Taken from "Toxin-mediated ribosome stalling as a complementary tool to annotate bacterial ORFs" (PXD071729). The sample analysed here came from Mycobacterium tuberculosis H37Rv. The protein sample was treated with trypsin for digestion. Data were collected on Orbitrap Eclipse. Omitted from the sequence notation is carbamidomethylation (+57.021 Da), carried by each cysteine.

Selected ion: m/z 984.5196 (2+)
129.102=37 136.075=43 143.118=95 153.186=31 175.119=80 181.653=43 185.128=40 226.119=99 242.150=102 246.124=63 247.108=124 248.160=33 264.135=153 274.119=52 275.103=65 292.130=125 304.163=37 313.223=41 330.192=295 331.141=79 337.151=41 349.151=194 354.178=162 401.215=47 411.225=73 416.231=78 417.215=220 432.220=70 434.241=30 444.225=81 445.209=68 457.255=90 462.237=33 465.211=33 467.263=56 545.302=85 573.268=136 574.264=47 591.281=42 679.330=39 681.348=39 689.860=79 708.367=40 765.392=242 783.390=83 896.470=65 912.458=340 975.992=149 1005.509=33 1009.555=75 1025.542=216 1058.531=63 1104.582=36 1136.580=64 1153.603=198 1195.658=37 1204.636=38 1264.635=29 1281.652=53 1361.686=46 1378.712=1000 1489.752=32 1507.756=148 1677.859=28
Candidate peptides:
1) LAGVDGPYSVLLSADVYTK (confidence 90%)
Elemental formula: C90H142N20O29 | Error: -0.3 ppm | Matched intensity: 10% | Bond coverage: 8 of 18 | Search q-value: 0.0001 | Protein: Type 1 encapsulin shell protein (enc, I6WZG6) | Stretches of unproven order: L1-A2, V4-Y8, S9-V10, S13-V16, T18-K19
Peak annotations: 248.160 (y2), 411.225 (y3), 783.390 (y7), 896.470 (y8), 1009.555 (y9), 1195.658 (y11), 185.128 (b2), 242.150 (b3), 129.102 (y1-H2O), 679.330 (y6-NH3), 136.075 (immonium Y)
Probably mixed in: QYGIEPQQLFGYLQER [z=2] - 175.119 (y1), 292.130 (b2), 304.163 (y2), 349.151 (b3), 432.220 (y3), 462.237 (b4), 545.302 (y4), 591.281 (b5), 708.367 (y5), 765.392 (y6), 912.458 (y7), 1025.542 (y8), 1153.603 (y9), 1281.652 (y10), 1378.712 (y11), 1507.756 (y12), 1677.859 (y14)